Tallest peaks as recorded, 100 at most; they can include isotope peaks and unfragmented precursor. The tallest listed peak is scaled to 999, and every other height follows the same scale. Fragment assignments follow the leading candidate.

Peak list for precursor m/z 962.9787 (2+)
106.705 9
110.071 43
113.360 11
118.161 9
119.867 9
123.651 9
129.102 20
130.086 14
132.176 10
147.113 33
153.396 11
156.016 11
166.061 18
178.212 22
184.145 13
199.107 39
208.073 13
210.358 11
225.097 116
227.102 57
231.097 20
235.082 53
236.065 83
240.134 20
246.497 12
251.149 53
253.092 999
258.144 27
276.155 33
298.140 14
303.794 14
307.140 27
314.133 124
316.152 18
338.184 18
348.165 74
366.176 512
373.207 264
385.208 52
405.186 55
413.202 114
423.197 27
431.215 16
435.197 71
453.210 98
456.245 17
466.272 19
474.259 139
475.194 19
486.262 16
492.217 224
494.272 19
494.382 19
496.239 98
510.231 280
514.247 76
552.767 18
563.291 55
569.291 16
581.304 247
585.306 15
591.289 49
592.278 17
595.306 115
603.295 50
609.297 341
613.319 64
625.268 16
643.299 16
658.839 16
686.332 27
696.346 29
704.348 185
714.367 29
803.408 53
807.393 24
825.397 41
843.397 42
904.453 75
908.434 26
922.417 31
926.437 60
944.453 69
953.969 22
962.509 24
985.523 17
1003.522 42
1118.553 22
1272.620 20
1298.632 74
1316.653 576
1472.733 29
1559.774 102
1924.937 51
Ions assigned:
Imm-H	110.071
y1-H2O	129.102
y1-NH3	130.086
y1	147.113
int(PT)	199.107
a2	225.097
int(PE)	227.102
int(TE)	231.097
b2-H2O	235.082
int(HL)	251.149
b2	253.092
y2-H2O	258.144
y2	276.155
int(PTD)	314.133
a3	338.184
b3-H2O	348.165
b3	366.176
y3	373.207
int(VPTD)	413.202
int(TVTE)	431.215
b4-H2O	435.197
b4	453.210
y4-H2O	456.245
y4	474.259
b5-H2O	492.217
b5	510.231
int(PTDVT)	514.247
b11-H2O++	552.767
a6	581.304
b6-H2O	591.289
y5	603.295
b6	609.297
int(PTDVTV)	613.319
y12++	658.839
y6-H2O	686.332
y6	704.348
y7	803.408
b8	807.393
b16++	825.397
y8	904.453
b9	922.417
parent-H2O++	953.969
y9-H2O	985.523
y9	1003.522
y10	1118.553
y12-H2O	1298.632
y12	1316.653
y14	1472.733
y15	1559.774
parent	1924.937
Sequence: DHLSGVPTDVTVTETPEK
ID confidence: high, 99%
Error: +0.2 ppm
Share of listed intensity explained: 82%
Bond coverage: 15 of 17
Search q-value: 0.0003
Stretches of unproven order: D1-H2, P7-T8

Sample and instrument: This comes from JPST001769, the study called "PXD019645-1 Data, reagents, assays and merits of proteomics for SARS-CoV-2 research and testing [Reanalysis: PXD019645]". Protease: trypsin. The peptides were measured on Orbitrap Fusion Lumos.